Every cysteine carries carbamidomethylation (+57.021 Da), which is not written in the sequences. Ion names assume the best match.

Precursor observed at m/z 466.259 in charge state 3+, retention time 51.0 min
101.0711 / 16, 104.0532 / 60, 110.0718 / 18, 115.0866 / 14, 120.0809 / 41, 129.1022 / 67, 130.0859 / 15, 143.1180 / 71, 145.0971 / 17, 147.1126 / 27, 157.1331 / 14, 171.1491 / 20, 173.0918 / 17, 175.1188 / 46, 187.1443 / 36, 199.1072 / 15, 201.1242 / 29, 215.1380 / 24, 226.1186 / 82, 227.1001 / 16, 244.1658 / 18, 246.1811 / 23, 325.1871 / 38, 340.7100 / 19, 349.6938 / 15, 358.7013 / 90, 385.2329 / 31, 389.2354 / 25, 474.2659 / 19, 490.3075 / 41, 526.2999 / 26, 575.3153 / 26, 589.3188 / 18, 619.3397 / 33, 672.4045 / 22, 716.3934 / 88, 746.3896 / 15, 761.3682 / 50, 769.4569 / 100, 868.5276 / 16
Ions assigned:
147.11	y1
244.17	y2
672.40	y7
769.46	y8
385.23	y8(2+)
868.53	y9
173.09	b2
129.10	y1-H2O
130.09	y1-NH3
145.10	a2
325.19	internal PQV
526.30	internal PGGSVK
101.07	Imm-Q
104.05	Imm-M
Possible peptides:
#1 ATMPQVPGGSVKPK, fairly high
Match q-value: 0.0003
From protein: NHS-like protein 1 (NHSL1, Q5SYE7)
Protein positions: 826-839
Neutral mass: 1395.755 Da
Residues whose order the peaks leave open: A1-T2, M3-Q5, G8-K12

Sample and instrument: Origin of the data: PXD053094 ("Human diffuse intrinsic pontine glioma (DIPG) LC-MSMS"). Derived from Homo sapiens. Sample conditions: material: anti-Flag immunoprecipitate from whole-cell lysate; extract: Flag affinity pull-down, SDS-PAGE gel bands. Digest: trypsin. Instrument used: Q Exactive HF. Fragmentation used: HCD.